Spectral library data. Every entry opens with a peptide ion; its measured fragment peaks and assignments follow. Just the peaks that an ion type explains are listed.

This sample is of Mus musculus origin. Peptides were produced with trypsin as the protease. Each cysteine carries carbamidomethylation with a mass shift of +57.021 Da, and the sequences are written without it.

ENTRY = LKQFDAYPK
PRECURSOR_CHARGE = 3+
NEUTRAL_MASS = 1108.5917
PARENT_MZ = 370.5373
No.	m/z	Intensity	label
1	101.071	10.41	immonium Q
2	120.081	76.76	immonium F
3	129.102	87.79	y1-H2O+
4	130.086	18.02	y1-NH3+
5	136.076	55.57	immonium Y
6	147.113	33.52	y1+
7	226.155	20.83	y2-H2O+
8	244.165	100.00	y2+
9	290.146	7.27	y7+++
10	407.227	14.72	y3+
11	478.266	14.12	y4+
12	498.759	8.31	y8++
13	593.291	8.84	y5+
Estimated confidence: high, 99%

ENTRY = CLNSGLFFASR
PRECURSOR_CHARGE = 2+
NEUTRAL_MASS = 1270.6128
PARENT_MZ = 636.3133
No.	m/z	Intensity	label
1	120.081	37.01	immonium F
2	133.043	25.24	a1+
3	175.119	32.93	y1+
4	246.127	100.00	a2+
5	274.122	20.52	b2+
6	333.187	10.10	y3+
7	388.164	10.89	b3+
8	480.259	13.60	y4+
9	627.323	30.57	y5+
10	740.406	10.19	y6+
11	797.427	36.69	y7+
12	884.459	33.33	y8+
13	981.469	15.01	y9-NH3+
14	998.504	76.07	y9+
Estimated confidence: high, 99%